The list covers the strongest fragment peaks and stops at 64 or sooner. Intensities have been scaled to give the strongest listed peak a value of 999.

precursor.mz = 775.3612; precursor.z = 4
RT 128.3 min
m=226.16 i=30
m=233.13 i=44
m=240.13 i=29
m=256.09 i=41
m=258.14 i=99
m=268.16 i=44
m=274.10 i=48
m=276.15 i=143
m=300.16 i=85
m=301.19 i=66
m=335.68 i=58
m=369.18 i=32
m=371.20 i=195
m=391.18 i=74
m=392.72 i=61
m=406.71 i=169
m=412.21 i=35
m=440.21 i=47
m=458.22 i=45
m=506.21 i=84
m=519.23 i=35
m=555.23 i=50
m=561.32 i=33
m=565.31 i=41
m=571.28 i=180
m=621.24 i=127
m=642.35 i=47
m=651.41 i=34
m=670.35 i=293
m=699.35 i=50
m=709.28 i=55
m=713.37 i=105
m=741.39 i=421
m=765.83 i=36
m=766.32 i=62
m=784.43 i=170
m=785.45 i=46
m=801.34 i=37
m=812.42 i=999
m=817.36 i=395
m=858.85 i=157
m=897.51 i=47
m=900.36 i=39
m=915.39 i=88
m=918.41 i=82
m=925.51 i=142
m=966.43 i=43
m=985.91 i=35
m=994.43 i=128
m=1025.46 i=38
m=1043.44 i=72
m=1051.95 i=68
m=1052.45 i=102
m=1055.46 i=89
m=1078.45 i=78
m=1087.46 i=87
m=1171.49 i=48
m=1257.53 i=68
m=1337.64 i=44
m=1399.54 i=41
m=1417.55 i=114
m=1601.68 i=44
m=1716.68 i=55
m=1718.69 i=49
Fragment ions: 276.15 y2 +EK, 391.18 y3 +D, 506.21 y4 +D, 621.24 y5 +D, 817.36 y7 +PV, 918.41 y8 +T, 1055.46 y9 +H, 1257.53 y11 +SD, 1417.55 y12 +C[Carbamidomethyl], 709.28 y12++, 765.83 y13++ +L, 1601.68 y14 +A, 801.34 y14++, 1716.68 y15 +D, 858.85 y15++, 915.39 y16++ +I, 994.43 y18++ +GT, 1051.95 y19++ +D, 1087.46 y20++ +A, 571.28 b5, 670.35 b6 +V, 335.68 b6++, 741.39 b7 +A, 371.20 b7++, 812.42 b8 +A, 406.71 b8++, 925.51 b9 +L, 258.14 y2-H2O, 519.23 y9-H2O++, 1399.54 y12-H2O, 985.91 y18-NH3++, 1043.44 y19-NH3++, 1078.45 y20-H2O++, 642.35 a6, 784.43 a8, 897.51 a9, 256.09 int(DGT-H2O), 274.10 int(DGT), 300.16 int(DAI), 1052.45 y19++ isotope
Proposed peptides:
#1 DRDAIVAALADGTIDALC[Carbamidomethyl]SDHTPVDDDEK [0.99]
Molecular formula: C127H204N36O52S
Monoisotopic mass: 3097.4146 Da
Explained intensity: 83%
Bonds covered: 20 of 28
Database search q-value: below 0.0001
Species: Cupriavidus metallidurans

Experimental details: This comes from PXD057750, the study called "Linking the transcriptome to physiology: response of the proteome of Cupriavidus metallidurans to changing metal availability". Sampled organism(s): Cupriavidus metallidurans CH34. Digest: trypsin. MS instrument: Orbitrap Exploris 480 | fragmentation: HCD.